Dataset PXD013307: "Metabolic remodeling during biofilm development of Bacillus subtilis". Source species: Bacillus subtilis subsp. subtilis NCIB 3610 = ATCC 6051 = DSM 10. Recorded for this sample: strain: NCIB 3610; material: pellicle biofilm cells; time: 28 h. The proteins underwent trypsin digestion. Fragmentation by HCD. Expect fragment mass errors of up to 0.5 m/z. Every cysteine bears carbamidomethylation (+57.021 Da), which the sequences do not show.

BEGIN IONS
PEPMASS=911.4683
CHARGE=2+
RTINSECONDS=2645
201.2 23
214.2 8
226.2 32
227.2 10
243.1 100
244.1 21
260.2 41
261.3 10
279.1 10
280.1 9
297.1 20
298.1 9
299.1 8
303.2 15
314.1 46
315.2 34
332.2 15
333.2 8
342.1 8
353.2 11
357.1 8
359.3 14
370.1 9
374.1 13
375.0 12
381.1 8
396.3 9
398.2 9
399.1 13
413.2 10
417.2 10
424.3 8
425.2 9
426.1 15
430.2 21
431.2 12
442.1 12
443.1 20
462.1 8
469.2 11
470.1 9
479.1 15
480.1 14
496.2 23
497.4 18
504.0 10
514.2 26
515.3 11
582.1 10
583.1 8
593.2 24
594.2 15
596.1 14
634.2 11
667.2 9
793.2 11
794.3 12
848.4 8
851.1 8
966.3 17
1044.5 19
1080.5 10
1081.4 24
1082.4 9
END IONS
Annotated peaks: b2 = 201.2, y2-17 = 243.1, y2 = 260.2, b3-18 = 297.1, y3 = 359.3, b4-18 = 425.2, b4-17 = 426.1, y4 = 430.2, b4 = 443.1, b5-18 = 496.2, b5 = 514.2, b5+i = 515.3, y5 = 593.2, y10 = 1080.5
Possible peptides:
- TVNQAVEDGDSIYAVIK (99%)
Modifications: none | Calculated mass: 1820.9156 Da | Intensity explained: 36% | Protein's organism: Bacillus subtilis | Precursor neutral mass: 1820.922 Da